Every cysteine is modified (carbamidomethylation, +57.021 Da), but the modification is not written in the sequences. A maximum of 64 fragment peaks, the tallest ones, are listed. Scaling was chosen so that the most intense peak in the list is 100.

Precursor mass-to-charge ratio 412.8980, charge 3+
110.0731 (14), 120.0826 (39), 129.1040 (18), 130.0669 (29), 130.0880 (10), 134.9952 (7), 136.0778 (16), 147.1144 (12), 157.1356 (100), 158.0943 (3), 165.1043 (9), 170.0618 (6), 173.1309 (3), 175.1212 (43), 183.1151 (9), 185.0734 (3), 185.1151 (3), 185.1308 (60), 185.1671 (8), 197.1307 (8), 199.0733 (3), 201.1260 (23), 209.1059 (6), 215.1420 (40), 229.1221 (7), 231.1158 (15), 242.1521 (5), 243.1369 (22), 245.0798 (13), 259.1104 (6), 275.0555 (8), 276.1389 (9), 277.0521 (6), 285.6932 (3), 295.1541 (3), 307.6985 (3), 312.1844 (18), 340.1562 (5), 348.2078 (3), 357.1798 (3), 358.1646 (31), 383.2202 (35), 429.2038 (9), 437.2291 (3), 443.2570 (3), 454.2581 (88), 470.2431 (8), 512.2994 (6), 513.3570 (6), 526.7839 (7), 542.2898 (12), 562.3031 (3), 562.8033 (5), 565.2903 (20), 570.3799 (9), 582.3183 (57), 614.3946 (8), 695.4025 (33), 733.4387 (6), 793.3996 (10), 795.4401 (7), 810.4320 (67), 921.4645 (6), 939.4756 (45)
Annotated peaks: y1 +R = 175.12; y2 +H = 312.18; y3 +A = 383.22; y4 +A = 454.26; y5 +Q = 582.32; y6 +L = 695.40; y6^2 = 348.21; y7 +D = 810.43; y8 +E = 939.48; y8^2 = 470.24; y9^2 +L = 526.78; y10^2 +A = 562.30; b2 +LA = 185.13; b5 +LED = 542.29; y1-NH3 = 158.09; y2-NH3 = 295.15; y4-NH3 = 437.23; y5-NH3 = 565.29; y7-NH3 = 793.40; y8-H2O = 921.46; a2 = 157.14; internal DL-CO = 201.13; internal AH = 209.11; internal LE-CO = 215.14; internal DL = 229.12; internal LQ = 242.15; internal LE = 243.14; internal ED = 245.08; internal LED-H2O = 340.16; internal DLQ = 357.18; internal LED = 358.16; internal ALED = 429.20; imm H = 110.07
Suggested sequence: LALEDLQAAHR (confident, 99%)
Mass error: +8.0 ppm | Matched intensity: 74% | Bonds covered: 10 of 10 | Species: Homo sapiens

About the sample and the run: Organism of origin: Homo sapiens. Digest: trypsin. Tandem mass spectra were obtained by HCD.